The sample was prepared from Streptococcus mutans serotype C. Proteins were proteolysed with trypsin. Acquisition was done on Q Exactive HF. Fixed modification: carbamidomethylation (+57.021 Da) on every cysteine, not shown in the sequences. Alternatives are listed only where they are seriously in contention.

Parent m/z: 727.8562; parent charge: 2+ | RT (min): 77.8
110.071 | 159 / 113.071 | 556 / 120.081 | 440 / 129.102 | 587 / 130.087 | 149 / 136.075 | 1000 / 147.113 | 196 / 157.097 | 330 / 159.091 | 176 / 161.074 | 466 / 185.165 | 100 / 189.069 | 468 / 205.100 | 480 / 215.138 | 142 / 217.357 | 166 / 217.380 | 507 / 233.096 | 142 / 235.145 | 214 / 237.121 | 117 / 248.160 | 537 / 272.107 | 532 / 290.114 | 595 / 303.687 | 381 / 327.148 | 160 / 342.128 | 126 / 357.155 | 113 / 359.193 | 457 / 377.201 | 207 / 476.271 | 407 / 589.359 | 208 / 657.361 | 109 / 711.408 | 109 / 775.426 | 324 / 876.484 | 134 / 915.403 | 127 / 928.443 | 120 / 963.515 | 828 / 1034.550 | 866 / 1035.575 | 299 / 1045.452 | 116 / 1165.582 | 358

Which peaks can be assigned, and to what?
147.113 is y1 +K, 248.160 is y2 +T, 377.201 is y3 +E, 476.271 is y4 +V, 589.359 is y5 +L, 775.426 is y6 +W, 876.484 is y7 +T, 963.515 is y8 +S, 1034.550 is y9 +A, 1165.582 is y10 +M, 189.069 is b2 +GM, 290.114 is b3 +T, 129.102 is y1-H2O, 130.087 is y1-NH3, 359.193 is y3-H2O, 272.107 is b3-H2O, 161.074 is a2, 205.100 is internal-MT-CO, 233.096 is internal-MT, 159.091 is imm. W

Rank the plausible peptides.
- GMTMASTWLVETK (99%)

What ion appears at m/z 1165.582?
At m/z 1165.582 the ion is y10, which denotes the last 10 residues (MASTWLVETK), charge 1+.

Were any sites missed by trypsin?
No missed cleavages.